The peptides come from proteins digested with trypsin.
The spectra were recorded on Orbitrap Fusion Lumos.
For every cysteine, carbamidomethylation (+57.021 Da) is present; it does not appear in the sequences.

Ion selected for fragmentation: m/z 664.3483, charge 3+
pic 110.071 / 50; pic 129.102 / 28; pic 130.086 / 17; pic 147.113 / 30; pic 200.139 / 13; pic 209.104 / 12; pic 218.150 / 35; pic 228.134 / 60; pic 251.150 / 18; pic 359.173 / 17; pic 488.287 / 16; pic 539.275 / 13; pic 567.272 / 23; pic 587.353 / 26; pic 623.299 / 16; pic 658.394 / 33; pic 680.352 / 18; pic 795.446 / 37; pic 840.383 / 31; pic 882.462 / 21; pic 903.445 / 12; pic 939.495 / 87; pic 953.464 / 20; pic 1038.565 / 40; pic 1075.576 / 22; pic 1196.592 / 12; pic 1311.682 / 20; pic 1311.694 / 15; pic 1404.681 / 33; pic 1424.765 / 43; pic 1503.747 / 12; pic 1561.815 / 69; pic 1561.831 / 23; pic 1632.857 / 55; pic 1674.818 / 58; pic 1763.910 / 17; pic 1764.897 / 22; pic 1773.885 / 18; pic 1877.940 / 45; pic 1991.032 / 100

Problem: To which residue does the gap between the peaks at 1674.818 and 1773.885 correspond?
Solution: A gap of 99.067 fits valine (V), residue mass 99.068.

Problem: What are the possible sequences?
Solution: INMAHLCIVGSHAVNGVAK (99%)

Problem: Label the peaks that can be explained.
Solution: immonium H 110.071, y1-18 129.102, y1-17 130.086, y1 147.113, a2 200.139, int AH 209.104, y2 218.150, b2 228.134, int HL 251.150, b3 359.173, y5 488.287, a5 539.275, b5 567.272, y6 587.353, y7 658.394, b6 680.352, y8 795.446, b7 840.383, y10 939.495, b8 953.464, y11 1038.565, b11 1196.592, y13 1311.682, b13 1404.681, y14 1424.765, b14 1503.747, y15 1561.831, y16 1632.857, b16 1674.818, y17 1763.910, b17 1773.885, y18 1877.940, parent 1991.032

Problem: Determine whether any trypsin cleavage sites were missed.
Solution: Missed sites: 0.

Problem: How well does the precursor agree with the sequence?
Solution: A theoretical m/z of 664.3486 puts the error at -0.5 ppm.